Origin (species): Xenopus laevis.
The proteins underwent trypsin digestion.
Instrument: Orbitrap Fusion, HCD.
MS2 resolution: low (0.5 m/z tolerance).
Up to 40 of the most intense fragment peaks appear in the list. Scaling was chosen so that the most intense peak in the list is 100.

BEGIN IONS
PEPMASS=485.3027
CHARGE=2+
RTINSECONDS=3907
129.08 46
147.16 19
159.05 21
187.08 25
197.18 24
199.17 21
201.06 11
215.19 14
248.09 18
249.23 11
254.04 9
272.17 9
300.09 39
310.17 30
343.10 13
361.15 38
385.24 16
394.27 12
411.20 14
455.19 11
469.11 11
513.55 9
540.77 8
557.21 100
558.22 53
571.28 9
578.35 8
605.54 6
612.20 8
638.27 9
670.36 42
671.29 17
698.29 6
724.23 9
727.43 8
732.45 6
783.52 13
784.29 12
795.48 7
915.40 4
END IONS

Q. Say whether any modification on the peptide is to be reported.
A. No modification to report.

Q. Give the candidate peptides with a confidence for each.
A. ADIIPVLTK, 0.99

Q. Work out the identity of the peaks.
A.
y5 557.21
y1-H2O 129.08
y6 670.36
b3 300.09
y3 361.15
b2 187.08
a2 159.05
y1 147.16
y2 248.09
y6 isotope 671.29
y3-H2O 343.10
y7 783.52
a3 272.17
a8 795.48

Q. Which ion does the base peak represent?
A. m/z 557.21 is labelled y5, which refers to the last 5 residues (PVLTK), charge 1+.

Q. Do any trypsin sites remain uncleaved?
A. There are none.